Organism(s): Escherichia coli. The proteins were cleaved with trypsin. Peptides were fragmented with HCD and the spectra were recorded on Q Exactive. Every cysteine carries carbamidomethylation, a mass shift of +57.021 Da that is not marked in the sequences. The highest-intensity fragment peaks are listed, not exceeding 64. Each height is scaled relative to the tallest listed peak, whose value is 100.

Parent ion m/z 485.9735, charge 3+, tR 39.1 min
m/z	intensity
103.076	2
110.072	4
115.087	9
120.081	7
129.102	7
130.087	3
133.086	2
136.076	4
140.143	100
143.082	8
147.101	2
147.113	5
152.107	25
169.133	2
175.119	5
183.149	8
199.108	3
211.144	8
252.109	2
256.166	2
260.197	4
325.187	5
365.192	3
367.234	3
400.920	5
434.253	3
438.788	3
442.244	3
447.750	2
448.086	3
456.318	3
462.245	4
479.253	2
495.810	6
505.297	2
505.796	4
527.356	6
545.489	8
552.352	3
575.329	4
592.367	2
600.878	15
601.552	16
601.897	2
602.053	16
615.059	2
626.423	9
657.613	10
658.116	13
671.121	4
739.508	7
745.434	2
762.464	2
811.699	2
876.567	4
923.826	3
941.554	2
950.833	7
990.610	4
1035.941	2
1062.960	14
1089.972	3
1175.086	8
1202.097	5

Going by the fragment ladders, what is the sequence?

With m/z 485.9735 and charge 3+, the precursor has a neutral mass of 1454.899 Da.

y series (read from the C-terminus; start 19.018, water plus a proton):
y1 147.113: +128.095 = K
y2 260.197: +113.084 = L/I
y ion 456.318: +196.121 = a gap that could be P + V
y ion 527.356: +71.038 = A
y ion 626.423: +99.067 = V
y ion 739.508: +113.085 = L/I
y ion 876.567: +137.059 = H
y ion 990.610: +114.043 = N
From the last y ion to the whole peptide (MH+): 465.30 = unidentified residues

We read the b series from the N-terminus, starting from a proton (1.007):
b2 143.082: +142.075 = possibly A + A
b3 256.166: +113.084 = L/I

Across the two ladders, b 256.166 to the complement of y 990.610: 210.14 = a gap that could be L/I + P

So far the sequence reads <142.075>L<210.14>NHLVA<196.121>LK, with masses in place of the unread parts. Each L may be isoleucine.

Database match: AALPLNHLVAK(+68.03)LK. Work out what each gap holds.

142.075 Da is AA, whose residues add up to 142.074.
210.14 Da is PL, whose residues add up to 210.137.
196.121 Da is K(+68.03), whose residues add up to 196.121.
Total: 1454.897 Da calculated, 1454.899 Da from the precursor.

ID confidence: secure
Fragment assignments: y10(2+) = 600.88; a2 = 115.09; y5 = 626.42; b2 = 143.08; y1-18 = 129.10; y6 = 739.51; y4 = 527.36; y8(2+) = 495.81; y1 = 147.11; y10(3+) = 400.92; internal PLN = 325.19; Imm-H = 110.07; internal PLNHL = 575.33; y7 = 876.57; internal PLNH = 462.25; y8 = 990.61; y2 = 260.20; y1-17 = 130.09; y9(2+) = 552.35; y7(2+) = 438.79; internal LNH = 365.19; y3 = 456.32; internal VAK(+68.03) = 367.23; y10-17(2+) = 592.37; b3 = 256.17